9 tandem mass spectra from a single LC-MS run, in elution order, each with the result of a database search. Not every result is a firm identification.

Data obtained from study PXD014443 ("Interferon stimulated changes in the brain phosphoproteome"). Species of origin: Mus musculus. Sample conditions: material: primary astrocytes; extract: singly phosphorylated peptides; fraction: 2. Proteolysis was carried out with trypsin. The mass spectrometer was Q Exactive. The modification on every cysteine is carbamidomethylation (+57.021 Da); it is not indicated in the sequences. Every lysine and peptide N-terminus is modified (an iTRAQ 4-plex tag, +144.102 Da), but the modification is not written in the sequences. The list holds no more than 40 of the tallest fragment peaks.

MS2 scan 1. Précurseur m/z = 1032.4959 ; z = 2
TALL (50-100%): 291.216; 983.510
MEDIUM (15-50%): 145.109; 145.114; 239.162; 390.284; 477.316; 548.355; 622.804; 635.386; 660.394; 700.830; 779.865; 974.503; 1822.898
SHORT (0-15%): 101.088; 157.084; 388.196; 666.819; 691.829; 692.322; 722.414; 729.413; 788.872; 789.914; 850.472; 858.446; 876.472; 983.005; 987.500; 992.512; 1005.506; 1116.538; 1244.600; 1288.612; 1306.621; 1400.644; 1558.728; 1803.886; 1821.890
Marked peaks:
- 291.22: y1 +K
- 390.28: y2 +V
- 477.32: y3 +S
- 548.36: y4 +A
- 635.39: y5 +S
- 722.41: y6 +S
- 850.47: y7 +Q
- 388.20: b2 +NE
- 660.39: b3 +K
- 1306.62: y11-H3PO4
- 789.91: y12-H3PO4++
- 729.41: b4-H3PO4
- 987.50: b6-H3PO4
- 1116.54: b7-H3PO4
- 1244.60: b8-H3PO4
- 622.80: b8-H3PO4++
- 788.87: b12-H3PO4++
- 983.51: precursor-H3PO4++
- 145.11: cleaved tag
Plausible peptides:
1) NEKS(ph)EEEQSSASVK - 0.98
Theoretical neutral mass: 2062.9785 Da; Cleavages seen: 9 of 13; From protein: Heterogeneous nuclear ribonucleoproteins C1/C2 (Hnrnpc, Q9Z204); Neutral mass: 2062.977 Da; Residues the ladder does not order: N1-E2, S4-E7

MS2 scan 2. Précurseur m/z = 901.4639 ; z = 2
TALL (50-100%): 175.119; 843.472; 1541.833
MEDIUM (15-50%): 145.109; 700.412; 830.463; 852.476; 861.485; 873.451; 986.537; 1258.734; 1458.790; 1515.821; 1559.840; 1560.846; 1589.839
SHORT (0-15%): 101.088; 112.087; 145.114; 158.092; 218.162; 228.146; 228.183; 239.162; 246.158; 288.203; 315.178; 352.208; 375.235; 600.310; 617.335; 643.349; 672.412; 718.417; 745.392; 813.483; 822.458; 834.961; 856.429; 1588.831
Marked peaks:
- 175.12: y1 +R
- 288.20: y2 +I
- 375.24: y3 +S
- 617.34: y5 +NQ
- 745.39: y6 +Q
- 873.45: y7 +Q
- 986.54: y8 +I
- 1258.73: y9 +K
- 246.16: b1 +T
- 158.09: y1-NH3
- 600.31: y5-NH3
- 856.43: y7-NH3
- 1458.79: y11-H3PO4
- 315.18: b2-H3PO4
- 718.42: b4-H3PO4
- 218.16: a1
- 852.48: precursor-H3PO4++
- 112.09: imm R-NH3
- 145.11: cleaved tag
Plausible peptides:
1) TS(ph)MKIQQNQSIR - 0.95
Theoretical neutral mass: 1800.9161 Da; Cleavages seen: 9 of 11; From protein: Rho-associated protein kinase 2 (Rock2, P70336); Neutral mass: 1800.913 Da; Residues the ladder does not order: S2-M3, N8-Q9

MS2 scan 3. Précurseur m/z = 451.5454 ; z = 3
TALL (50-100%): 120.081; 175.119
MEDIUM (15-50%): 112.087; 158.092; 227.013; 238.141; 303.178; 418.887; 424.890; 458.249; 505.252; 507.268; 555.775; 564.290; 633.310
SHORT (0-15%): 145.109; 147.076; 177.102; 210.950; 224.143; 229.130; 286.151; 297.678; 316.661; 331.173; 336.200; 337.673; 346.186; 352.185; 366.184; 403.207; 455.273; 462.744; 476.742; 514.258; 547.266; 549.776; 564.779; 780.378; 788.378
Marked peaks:
- 175.12: y1 +R
- 303.18: y3 +GA
- 507.27: y5 +GF
- 564.29: y6 +G
- 238.14: b3++ +SSR
- 158.09: y1-NH3
- 229.13: y2-NH3
- 286.15: y3-NH3
- 547.27: y6-NH3
- 633.31: y7-H3PO4
- 780.38: y8-H3PO4
- 458.25: b3-NH3
- 346.19: b5-H3PO4++
- 403.21: b7-H3PO4++
- 476.74: b8-H3PO4++
- 505.25: b9-H3PO4++
- 418.89: precursor-H3PO4+++
- 112.09: imm R-NH3
- 120.08: imm F
- 145.11: cleaved tag
Plausible peptides:
1) SSRFS(ph)GGFGAR - 0.99
Theoretical neutral mass: 1351.6156 Da; Cleavages seen: 5 of 10; From protein: ATP-dependent RNA helicase DDX3X (Ddx3x, Q62167); Neutral mass: 1351.614 Da; Residues the ladder does not order: S1-R3, F4-S5, G7-F8, G9-A10

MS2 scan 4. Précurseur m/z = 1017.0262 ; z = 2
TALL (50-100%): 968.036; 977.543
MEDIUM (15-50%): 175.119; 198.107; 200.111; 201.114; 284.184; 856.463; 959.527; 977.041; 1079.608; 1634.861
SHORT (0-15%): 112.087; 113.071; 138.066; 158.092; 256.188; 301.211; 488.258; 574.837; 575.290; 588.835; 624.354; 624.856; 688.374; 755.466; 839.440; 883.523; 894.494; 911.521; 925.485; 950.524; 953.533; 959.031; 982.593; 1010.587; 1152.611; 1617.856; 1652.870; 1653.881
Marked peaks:
- 175.12: y1 +R
- 488.26: y5
- 575.29: y6 +S
- 688.37: y7 +L
- 856.46: y9 +PA
- 301.21: b1 +R
- 911.52: b9
- 1010.59: b10 +V
- 158.09: y1-NH3
- 839.44: y9-NH3
- 925.49: y10-H3PO4
- 1152.61: y13-H3PO4
- 1634.86: y19-H3PO4
- 894.49: b9-NH3
- 1079.61: b11-H3PO4
- 588.84: b12-H3PO4++
- 624.35: b13-H3PO4++
- 883.52: a9
- 982.59: a10
- 968.04: precursor-H3PO4++
- 112.09: imm R-NH3
- 624.86: b13-H3PO4++ 13C
Plausible peptides:
1) RPAGGSLGAVS(ph)PALSGGQAR - 0.99
Theoretical neutral mass: 2032.0337 Da; Cleavages seen: 8 of 19; From protein: Ras-related protein Rab-12 (Rab12, P35283); Neutral mass: 2032.038 Da; Residues the ladder does not order: P2-A9, P12-A13, G16-A19

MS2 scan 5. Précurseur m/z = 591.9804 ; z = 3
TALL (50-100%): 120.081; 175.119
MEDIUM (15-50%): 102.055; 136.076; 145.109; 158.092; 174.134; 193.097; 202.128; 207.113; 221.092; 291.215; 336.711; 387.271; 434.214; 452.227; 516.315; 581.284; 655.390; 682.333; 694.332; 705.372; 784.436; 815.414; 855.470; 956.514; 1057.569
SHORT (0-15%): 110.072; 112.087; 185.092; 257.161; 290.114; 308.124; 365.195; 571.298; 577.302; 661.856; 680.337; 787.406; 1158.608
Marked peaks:
- 175.12: y1 +R
- 387.27: y3 +IV
- 516.32: y4 +E
- 336.71: y5++ +R
- 661.86: y11++
- 705.37: y12++ +S
- 202.13: b1 +G
- 365.20: b2 +Y
- 452.23: b3 +S
- 694.33: b11++
- 158.09: y1-NH3
- 257.16: y2-NH3
- 655.39: y5-NH3
- 784.44: y6-NH3
- 855.47: y7-NH3
- 956.51: y8-NH3
- 1057.57: y9-NH3
- 1158.61: y10-NH3
- 434.21: b3-H2O
- 581.28: b4-H2O
- 682.33: b5-H2O
- 174.13: a1
- 102.06: imm E
- 112.09: imm R-NH3
- 120.08: imm F
- 136.08: imm Y
- 145.11: cleaved tag
Plausible peptides:
1) GYSFTTTAEREIVR - 0.99
Theoretical neutral mass: 1772.9179 Da; Cleavages seen: 7 of 13; Neutral mass: 1772.919 Da; Residues the ladder does not order: F4-E9, I12-V13

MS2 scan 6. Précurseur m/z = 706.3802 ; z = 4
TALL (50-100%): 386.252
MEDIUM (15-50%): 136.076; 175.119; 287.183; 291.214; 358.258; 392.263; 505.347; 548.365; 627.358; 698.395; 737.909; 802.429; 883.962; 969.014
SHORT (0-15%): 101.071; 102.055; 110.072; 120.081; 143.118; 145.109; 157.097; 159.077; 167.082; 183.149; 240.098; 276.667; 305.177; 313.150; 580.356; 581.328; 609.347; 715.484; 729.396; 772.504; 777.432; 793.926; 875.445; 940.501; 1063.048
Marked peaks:
- 175.12: y1 +R
- 548.37: y3 +KT
- 777.43: y5 +ND
- 581.33: y8++ +LRD
- 737.91: y11++ +ALE
- 802.43: y12++ +E
- 883.96: y13++ +Y
- 940.50: y14++ +I
- 969.01: y15++ +G
- 1063.05: y17++ +ST
- 287.18: b2 +AA
- 386.25: b3 +V
- 627.36: b6 +PSG
- 698.40: b7 +A
- 729.40: y11-NH3++
- 609.35: b6-H2O
- 358.26: a3
- 159.08: int AS
- 313.15: int PSGA
- 102.06: imm E
- 136.08: imm Y
- 145.11: cleaved tag
Plausible peptides:
1) AAVPSGASTGIYEALELRDNDKTR - 0.99
Theoretical neutral mass: 2821.4814 Da; Cleavages seen: 13 of 23; Neutral mass: 2821.492 Da; Residues the ladder does not order: A1-A2, P4-G6, S8-T9, A14-E16, L17-D19, N20-D21, K22-T23

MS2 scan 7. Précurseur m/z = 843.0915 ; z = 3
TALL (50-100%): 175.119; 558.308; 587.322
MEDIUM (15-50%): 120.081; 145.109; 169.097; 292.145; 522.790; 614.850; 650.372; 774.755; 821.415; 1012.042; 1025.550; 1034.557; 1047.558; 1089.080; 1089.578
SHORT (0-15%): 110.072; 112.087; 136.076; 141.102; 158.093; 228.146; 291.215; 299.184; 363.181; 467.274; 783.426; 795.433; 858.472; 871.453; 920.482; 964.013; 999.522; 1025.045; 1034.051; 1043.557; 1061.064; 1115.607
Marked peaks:
- 175.12: y1 +R
- 821.42: y7
- 920.48: y8 +V
- 587.32: y10++ +PR
- 292.15: b1 +M(ox)
- 363.18: b2 +A
- 158.09: y1-NH3
- 1034.05: y20-H3PO4++
- 299.18: b2-CH4SO
- 467.27: b4-CH4SO
- 112.09: imm R-NH3
- 136.08: imm Y
- 145.11: cleaved tag
- 1034.56: y20-H3PO4++ 13C
Plausible peptides:
1) M(ox)APALSGANLTS(ph)PRVPLSAYDR - 0.60
2) M(ox)APALS(ph)GANLTSPRVPLSAYDR - 0.25
The site of the modification is ambiguous.
From protein: Serine/arginine repetitive matrix protein 2 (Srrm2, Q8BTI8); Neutral mass: 2526.253 Da

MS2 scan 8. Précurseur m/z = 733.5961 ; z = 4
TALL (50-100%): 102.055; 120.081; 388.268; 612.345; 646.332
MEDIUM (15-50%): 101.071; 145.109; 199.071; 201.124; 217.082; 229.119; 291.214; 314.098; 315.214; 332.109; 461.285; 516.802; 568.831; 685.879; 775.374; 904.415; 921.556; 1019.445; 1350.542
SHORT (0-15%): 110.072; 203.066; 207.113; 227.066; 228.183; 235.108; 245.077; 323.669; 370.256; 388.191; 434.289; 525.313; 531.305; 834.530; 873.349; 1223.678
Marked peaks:
- 291.21: y1 +K
- 388.27: y2 +P
- 834.53: y5 +SSK
- 921.56: y6 +S
- 461.29: y6++
- 525.31: y7++ +Q
- 568.83: y8++ +S
- 1223.68: y9 +S
- 612.35: y9++
- 685.88: y10++ +F
- 315.21: b2 +GL
- 873.35: b6
- 370.26: y2-H2O
- 516.80: y7-NH3++
- 531.31: b4-H3PO4
- 646.33: b5-H3PO4
- 775.37: b6-H3PO4
- 904.42: b7-H3PO4
- 1019.45: b8-H3PO4
- 1350.54: b11-H3PO4
- 434.29: a3
- 199.07: int SE-H2O
- 201.12: int DL-CO
- 203.07: int DS
- 207.11: int FS-CO
- 217.08: int SE
- 227.07: int DE-H2O
- 229.12: int DL
- 235.11: int FS
- 245.08: int DE
- 314.10: int EDS-H2O
- 332.11: int EDS
- 101.07: imm Q
- 102.06: imm E
- 120.08: imm F
- 145.11: cleaved tag
Plausible peptides:
1) GLFS(ph)DEEDSEDLFSSQSSSKPK - 0.99
Theoretical neutral mass: 2930.3436 Da; Cleavages seen: 10 of 21; From protein: WASH complex subunit 2 (Washc2, Q6PGL7); Neutral mass: 2930.355 Da; Residues the ladder does not order: G1-L2, F3-E6, E7-L12, S18-K20

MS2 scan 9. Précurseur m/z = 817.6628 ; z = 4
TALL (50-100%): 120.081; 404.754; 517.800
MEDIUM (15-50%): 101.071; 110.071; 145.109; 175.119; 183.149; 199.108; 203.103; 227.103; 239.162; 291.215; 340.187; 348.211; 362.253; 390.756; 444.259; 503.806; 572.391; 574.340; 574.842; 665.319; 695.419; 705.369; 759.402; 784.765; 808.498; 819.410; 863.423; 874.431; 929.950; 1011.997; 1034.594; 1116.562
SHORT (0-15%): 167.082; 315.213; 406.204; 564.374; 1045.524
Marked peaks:
- 175.12: y1 +R
- 406.20: y4 +SSG
- 665.32: y7 +SAT
- 863.42: y9 +PT
- 564.37: b2 +FK
- 695.42: b3 +M
- 348.21: b3++
- 808.50: b4 +L
- 404.75: b4++
- 1034.59: b6 +PE
- 517.80: b6++
- 574.34: b7++ +L
- 1045.52: y11-H3PO4
- 1116.56: y12-H3PO4
- 759.40: y14-H3PO4++
- 874.43: y16-H3PO4++
- 1012.00: y18-H3PO4++
- 199.11: int PT
- 227.10: int PE
- 340.19: int LPE
- 101.07: imm Q
- 120.08: imm F
- 145.11: cleaved tag
- 574.84: b7++ 13C
Plausible peptides:
1) FKMLPELFQDDEKAIS(ph)PTSATSSGR - 0.99
Theoretical neutral mass: 3266.6260 Da; Cleavages seen: 9 of 24; From protein: Unconventional myosin-Va (Myo5a, Q99104); Neutral mass: 3266.622 Da; Residues the ladder does not order: F1-K2, P5-E6, F8-S16, P17-T18, S19-T21, S22-G24